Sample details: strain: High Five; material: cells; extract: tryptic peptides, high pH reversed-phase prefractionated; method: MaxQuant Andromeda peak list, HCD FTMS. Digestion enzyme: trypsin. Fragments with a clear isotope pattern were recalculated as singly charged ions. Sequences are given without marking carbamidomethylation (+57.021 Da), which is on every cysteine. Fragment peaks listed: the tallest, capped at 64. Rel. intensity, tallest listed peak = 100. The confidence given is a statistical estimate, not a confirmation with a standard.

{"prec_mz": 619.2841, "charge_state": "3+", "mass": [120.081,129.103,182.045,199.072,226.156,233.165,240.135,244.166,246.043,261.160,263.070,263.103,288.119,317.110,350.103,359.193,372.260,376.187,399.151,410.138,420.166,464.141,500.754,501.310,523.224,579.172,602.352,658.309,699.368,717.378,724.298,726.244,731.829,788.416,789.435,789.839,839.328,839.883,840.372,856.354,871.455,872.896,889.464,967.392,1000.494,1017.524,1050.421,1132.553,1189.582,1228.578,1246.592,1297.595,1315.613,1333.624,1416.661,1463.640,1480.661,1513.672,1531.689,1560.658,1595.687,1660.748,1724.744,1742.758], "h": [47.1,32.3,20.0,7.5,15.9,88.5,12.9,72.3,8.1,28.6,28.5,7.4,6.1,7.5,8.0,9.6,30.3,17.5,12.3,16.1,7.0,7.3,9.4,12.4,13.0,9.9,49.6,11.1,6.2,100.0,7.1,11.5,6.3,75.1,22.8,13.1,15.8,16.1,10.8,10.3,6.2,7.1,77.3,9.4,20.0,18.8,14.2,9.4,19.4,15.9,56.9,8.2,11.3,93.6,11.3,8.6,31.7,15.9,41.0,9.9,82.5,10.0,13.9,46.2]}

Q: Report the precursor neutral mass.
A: The calculation (m/z − 1.00728) × 3 returns 1854.830 Da.

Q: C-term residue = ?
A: Lysine, i.e. K.

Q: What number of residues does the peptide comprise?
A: 17 amino acid residues.

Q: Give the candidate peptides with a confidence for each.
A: IFDM[+15.9949]SGGDQTADTEKPK
Assignment confidence: 98%

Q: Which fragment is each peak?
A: 244.17 [y2] | 372.26 [y3] | 602.35 [y5] | 717.38 [y6] | 359.19 [y6^2+] | 788.42 [y7] | 889.46 [y8] | 1017.52 [y9] | 1132.55 [y10] | 1189.58 [y11] | 1246.59 [y12] | 1333.62 [y13] | 1480.66 [y14] | 1595.69 [y15] | 1742.76 [y16] | 261.16 [b2] | 376.19 [b3] | 523.22 [b4] | 724.30 [b7] | 839.33 [b8] | 967.39 [b9] | 129.10 [y1-H2O] | 226.16 [y2-H2O] | 699.37 [y6-H2O] | 871.46 [y8-H2O] | 1000.49 [y9-NH3] | 500.75 [y9-NH3^2+] | 1228.58 [y12-H2O] | 1315.61 [y13-H2O] | 658.31 [y13-H2O^2+] | 1416.66 [y14-CH4SO] | 1463.64 [y14-NH3] | 731.83 [y14-H2O^2+] | 1531.69 [y15-CH4SO] | 789.84 [y15-NH3^2+] | 1724.74 [y16-H2O] | 1050.42 [b10-H2O] | 233.17 [a2] | 263.07 [internal-DM[+15.9949]] | 263.10 [internal-FD] | 288.12 [internal-TAD] | 317.11 [internal-SGGD] | 350.10 [internal-DM[+15.9949]S] | 410.14 [internal-FDM[+15.9949]] | 120.08 [imm F]

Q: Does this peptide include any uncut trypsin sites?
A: Zero.